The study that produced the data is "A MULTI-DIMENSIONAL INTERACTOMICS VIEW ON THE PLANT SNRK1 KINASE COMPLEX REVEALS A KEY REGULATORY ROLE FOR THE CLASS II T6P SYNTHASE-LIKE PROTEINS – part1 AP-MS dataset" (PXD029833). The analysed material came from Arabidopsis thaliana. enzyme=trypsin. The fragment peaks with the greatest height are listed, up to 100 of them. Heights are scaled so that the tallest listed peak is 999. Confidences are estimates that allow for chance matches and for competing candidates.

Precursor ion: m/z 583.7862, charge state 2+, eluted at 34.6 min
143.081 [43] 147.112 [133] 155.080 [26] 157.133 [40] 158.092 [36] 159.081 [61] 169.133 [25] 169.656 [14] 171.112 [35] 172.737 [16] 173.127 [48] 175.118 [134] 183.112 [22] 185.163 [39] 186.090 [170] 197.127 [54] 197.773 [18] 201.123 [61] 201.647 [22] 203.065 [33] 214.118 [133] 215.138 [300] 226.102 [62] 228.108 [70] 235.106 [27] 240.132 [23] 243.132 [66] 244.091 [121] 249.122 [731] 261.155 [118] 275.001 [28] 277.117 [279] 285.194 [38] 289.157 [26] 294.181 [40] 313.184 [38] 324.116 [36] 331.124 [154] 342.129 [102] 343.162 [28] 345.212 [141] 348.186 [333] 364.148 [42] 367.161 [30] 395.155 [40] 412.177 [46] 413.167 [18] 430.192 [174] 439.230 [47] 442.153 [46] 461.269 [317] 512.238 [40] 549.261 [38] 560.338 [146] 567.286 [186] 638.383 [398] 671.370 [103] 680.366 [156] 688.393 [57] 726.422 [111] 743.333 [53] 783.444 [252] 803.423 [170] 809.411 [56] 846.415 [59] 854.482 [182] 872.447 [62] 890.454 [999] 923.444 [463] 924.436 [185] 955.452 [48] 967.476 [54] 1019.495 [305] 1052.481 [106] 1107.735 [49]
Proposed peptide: FESDQVLSNK
Assignment confidence: very high, 99%
Chemical formula: C50H79N13O19; Backbone bonds with an ion: 9 of 9; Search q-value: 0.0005; Observed mass: 1165.558 Da
Peak labels: 147.112 = y1, 173.127 = internal LS-CO, 183.112 = internal LS-H2O, 201.123 = internal LS, 203.065 = internal SD, 244.091 = internal DQ, 249.122 = a2, 261.155 = y2, 277.117 = b2, 331.124 = internal SDQ, 343.162 = internal DQV, 348.186 = y3, 364.148 = b3, 430.192 = internal SDQV, 461.269 = y4, 560.338 = y5, 671.370 = y6-NH3, 688.393 = y6, 803.423 = y7, 872.447 = y8-H2O, 890.454 = y8, 1019.495 = y9